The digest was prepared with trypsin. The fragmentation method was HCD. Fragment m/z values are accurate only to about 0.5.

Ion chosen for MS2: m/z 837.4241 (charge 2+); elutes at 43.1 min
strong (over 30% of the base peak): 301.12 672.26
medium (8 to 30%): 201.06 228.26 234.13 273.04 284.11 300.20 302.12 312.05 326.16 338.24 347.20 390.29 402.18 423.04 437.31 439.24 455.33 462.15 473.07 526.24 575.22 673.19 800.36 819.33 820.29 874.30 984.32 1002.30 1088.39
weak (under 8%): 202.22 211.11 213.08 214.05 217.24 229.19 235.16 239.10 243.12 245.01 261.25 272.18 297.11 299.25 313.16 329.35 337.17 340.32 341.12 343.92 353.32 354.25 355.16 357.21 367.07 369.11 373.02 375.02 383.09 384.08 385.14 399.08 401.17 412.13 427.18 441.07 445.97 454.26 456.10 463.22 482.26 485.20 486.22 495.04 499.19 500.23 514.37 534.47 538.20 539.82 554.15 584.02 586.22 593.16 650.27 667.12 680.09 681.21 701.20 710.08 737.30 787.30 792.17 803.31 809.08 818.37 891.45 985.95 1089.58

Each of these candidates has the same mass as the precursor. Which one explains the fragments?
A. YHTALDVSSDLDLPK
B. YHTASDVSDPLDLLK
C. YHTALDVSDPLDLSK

C. Matched ions (b and y): 13 for A, 5 for B and 17 for C.

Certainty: confident
Peak identities: 301.12 = b2 | 672.26 = y6 | 273.04 = a2 | 402.18 = b3 | 234.13 = y2 | 462.15 = y4 | 347.20 = y3 | 1088.39 = y10 | 1002.30 = b9 | 575.22 = y5 | 874.30 = y8 | 800.36 = b7 | 984.32 = b9-H2O | 473.07 = b4 | 586.22 = b5 | 384.08 = b3-H2O | 1089.58 = y10 M+1 | 787.30 = y7 | 463.22 = y4 M+1 | 701.20 = b6